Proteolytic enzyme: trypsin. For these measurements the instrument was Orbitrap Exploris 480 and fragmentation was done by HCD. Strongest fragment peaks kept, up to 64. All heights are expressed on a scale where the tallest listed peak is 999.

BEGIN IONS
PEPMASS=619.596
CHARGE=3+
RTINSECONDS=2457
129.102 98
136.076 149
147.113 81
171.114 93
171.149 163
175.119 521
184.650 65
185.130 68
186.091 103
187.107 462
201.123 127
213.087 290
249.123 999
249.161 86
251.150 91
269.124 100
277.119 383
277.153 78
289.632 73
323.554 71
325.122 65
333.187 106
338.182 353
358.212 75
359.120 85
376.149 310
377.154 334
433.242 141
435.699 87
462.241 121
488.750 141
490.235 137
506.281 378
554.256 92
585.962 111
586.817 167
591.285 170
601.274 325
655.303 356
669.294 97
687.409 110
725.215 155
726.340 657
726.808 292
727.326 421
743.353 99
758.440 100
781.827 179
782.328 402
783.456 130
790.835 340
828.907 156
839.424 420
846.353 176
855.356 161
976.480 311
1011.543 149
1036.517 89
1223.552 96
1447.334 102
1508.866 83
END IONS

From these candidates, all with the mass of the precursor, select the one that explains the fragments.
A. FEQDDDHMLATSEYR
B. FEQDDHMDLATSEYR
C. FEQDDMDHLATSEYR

FEQDDMDHLATSEYR, candidate C. Matched fragment ions of the b and y series: 11 for A, 11 for B and 13 for C.

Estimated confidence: firm
Peaks accounted for: imm Y at 136.076, y1 at 175.119, internal LA at 185.130, a2 at 249.123, internal HL at 251.150, b2 at 277.119, y2 at 338.182, internal QDD at 359.120, y8^2+ at 488.750, y4 at 554.256, y5 at 655.303, y11^2+ at 669.294, y6 at 726.340, y12^2+ at 726.808, y13-H2O^2+ at 781.827, y13-NH3^2+ at 782.328, y13^2+ at 790.835, y7 at 839.424, y14-H2O^2+ at 846.353, y14^2+ at 855.356, y8 at 976.480